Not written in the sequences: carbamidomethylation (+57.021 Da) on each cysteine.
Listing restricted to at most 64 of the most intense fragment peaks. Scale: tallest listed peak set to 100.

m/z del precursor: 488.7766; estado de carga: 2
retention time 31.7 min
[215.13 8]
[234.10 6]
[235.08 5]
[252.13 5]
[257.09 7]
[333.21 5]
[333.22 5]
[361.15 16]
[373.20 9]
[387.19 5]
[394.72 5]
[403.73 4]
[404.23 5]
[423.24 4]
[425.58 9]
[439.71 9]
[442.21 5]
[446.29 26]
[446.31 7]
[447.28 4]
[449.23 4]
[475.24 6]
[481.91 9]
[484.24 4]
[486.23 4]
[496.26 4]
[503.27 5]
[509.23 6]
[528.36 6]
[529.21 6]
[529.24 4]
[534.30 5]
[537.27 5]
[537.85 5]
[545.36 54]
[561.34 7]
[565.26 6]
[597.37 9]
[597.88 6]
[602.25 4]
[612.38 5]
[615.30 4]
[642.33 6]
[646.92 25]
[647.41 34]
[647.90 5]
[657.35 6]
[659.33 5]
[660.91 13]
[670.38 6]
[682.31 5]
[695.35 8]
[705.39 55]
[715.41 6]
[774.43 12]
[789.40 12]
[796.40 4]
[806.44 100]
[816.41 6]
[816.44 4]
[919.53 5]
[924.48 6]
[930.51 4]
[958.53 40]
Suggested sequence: GLTCVLSVK [very strong]
Theoretical neutral mass: 975.5423 Da | Mass error: -3.7 ppm | Share of listed intensity explained: 41% | Bond coverage: 6 of 8 | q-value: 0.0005 | Organism: Caulobacter vibrioides | Precursor neutral mass: 975.539 Da | Order not shown by the fragments: S7-K9
Marked peaks:
- 333.21: y3
- 446.29: y4
- 545.36: y5
- 705.39: y6
- 806.44: y7
- 403.73: y7++
- 919.53: y8
- 789.40: y7-NH3
- 394.72: y7-H2O++
- 361.15: TCV internal

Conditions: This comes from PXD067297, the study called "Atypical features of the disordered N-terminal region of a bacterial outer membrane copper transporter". The sample under study is from Caulobacter vibrioides NA1000. Sample details: strain: NA1000; medium: PYE. Protease used: trypsin. The mass spectrometer used for acquisition was timsTOF Pro.